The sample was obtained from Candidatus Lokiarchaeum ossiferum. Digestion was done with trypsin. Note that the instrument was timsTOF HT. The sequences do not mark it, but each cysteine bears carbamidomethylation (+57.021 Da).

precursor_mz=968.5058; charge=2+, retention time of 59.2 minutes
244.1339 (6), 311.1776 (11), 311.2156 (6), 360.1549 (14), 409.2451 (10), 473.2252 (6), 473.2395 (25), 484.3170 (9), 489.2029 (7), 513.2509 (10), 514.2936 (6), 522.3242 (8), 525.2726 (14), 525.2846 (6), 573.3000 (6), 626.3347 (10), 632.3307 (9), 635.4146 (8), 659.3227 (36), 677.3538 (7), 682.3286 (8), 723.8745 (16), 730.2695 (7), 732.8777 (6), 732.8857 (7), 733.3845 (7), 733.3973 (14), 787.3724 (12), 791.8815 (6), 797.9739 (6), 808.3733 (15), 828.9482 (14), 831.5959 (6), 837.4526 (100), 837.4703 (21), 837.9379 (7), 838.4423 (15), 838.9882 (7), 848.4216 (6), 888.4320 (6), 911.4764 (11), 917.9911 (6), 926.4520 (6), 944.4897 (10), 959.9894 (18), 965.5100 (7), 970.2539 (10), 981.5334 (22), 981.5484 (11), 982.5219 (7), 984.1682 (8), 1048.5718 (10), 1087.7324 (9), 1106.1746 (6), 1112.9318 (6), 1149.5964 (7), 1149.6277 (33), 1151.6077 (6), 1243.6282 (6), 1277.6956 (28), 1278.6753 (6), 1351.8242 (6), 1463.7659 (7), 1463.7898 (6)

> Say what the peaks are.
y3 (409.2451), y4 (522.3242), y5 (635.4146), y9 (1048.5718), y10 (1149.6277), y11 (1277.6956), y12 (1463.7659), y14 2+ (837.4526), b3 (360.1549), b4 (473.2395), b5 (659.3227), b6 (787.3724), b7 (888.4320), y12-NH3 2+ (723.8745), y14-NH3 2+ (828.9482), parent-NH3 2+ (959.9894), internal-PLWQ (525.2846), internal-PLWQT (626.3347)

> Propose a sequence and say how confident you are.
DFPLWQTNNANLIVYK
Confidence: 0.99

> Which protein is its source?
Ribonuclease FAU-1 (NEF87_004668, A0ABY6HXX9), residues 84 to 99.

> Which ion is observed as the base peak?
m/z 837.4526 is labelled y14 2+, which refers to the last 14 residues (PLWQTNNANLIVYK), charge 2+.